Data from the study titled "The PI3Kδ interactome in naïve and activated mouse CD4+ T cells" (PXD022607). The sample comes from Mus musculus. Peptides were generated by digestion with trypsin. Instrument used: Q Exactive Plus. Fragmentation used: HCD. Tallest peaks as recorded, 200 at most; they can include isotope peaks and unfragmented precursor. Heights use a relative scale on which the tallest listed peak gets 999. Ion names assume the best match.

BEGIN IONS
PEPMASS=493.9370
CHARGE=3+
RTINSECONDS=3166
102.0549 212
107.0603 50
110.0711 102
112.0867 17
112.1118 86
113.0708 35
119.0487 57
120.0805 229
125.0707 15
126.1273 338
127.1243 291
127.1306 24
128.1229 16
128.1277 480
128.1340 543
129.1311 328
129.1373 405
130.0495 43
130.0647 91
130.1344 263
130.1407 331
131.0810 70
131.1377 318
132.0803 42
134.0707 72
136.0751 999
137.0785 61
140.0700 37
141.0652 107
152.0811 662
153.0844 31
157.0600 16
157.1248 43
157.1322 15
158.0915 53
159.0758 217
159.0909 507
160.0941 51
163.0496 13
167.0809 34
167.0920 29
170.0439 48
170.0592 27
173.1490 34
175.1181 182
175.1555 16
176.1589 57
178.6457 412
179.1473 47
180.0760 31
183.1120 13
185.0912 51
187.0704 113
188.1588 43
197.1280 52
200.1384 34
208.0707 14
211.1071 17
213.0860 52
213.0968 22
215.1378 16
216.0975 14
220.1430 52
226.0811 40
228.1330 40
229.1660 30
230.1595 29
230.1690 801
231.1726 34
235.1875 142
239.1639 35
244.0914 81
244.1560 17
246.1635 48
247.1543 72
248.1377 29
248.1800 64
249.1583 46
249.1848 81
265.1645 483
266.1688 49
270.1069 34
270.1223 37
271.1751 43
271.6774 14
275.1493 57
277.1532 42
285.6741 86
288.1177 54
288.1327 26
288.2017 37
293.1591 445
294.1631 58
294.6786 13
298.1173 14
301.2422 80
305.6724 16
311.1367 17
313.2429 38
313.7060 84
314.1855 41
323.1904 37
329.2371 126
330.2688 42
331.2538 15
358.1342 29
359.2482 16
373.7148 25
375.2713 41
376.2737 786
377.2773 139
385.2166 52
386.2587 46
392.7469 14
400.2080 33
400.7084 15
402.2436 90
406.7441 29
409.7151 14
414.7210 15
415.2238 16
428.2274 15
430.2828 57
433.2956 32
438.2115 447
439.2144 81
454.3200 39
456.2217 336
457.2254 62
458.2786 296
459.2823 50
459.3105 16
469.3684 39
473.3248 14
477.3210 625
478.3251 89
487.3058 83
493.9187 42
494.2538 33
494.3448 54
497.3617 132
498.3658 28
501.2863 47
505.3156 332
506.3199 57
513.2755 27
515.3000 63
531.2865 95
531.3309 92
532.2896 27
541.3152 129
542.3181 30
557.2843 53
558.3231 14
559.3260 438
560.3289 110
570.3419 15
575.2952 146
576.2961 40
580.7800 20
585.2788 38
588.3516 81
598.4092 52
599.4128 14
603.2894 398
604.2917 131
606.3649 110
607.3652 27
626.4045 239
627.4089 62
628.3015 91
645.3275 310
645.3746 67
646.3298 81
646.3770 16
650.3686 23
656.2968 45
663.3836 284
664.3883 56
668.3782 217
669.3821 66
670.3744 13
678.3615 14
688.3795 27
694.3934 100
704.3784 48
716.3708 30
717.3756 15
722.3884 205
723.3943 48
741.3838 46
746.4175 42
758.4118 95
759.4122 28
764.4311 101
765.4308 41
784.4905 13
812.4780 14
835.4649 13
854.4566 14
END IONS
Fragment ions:
- imm E, 102.0549
- imm R-NH3, 112.0867
- tag reporter, 126.1273
- tag reporter, 127.1243
- tag reporter, 127.1306
- tag reporter, 128.1229
- tag reporter, 128.1277
- tag reporter, 128.1340
- tag reporter, 129.1311
- tag reporter, 129.1373
- tag reporter, 130.1344
- tag reporter, 130.1407
- tag reporter, 131.1377
- imm Y, 136.0751
- imm Y iso1, 137.0785
- y1-NH3, 158.0915
- y1, 175.1181
- whole tag, 230.1690
- whole tag iso1, 231.1726
- y2-NH3, 271.1751
- y2, 288.2017
- a1, 301.2422
- b1, 329.2371
- internal NEN, 358.1342
- y3-NH3, 385.2166
- y3, 402.2436
- a2, 430.2828
- b2, 458.2786
- b2 iso1, 459.2823
- y4-H2O, 513.2755
- y4, 531.2865
- a3, 531.3309
- y4 iso1, 532.2896
- b3-H2O, 541.3152
- b3-H2O iso1, 542.3181
- b3, 559.3260
- b3 iso1, 560.3289
- y5-NH3, 628.3015
- y5, 645.3275
- y5 iso1, 646.3298
- a4, 694.3934
- b4-H2O, 704.3784
- b4, 722.3884
- b4 iso1, 723.3943
- y6-NH3, 741.3838
- y6, 758.4118
- y6 iso1, 759.4122
- b5, 835.4649
Top hit: (tmt)-VETYLNENLR
Conf.: confident, 99%
Other candidates: none in contention
Monoisotopic mass: 1478.7932 Da | Bond coverage: 9 of 9 | From protein: Structural maintenance of chromosomes protein 3 (Smc3, Q9CW03) | Order not shown by the fragments: none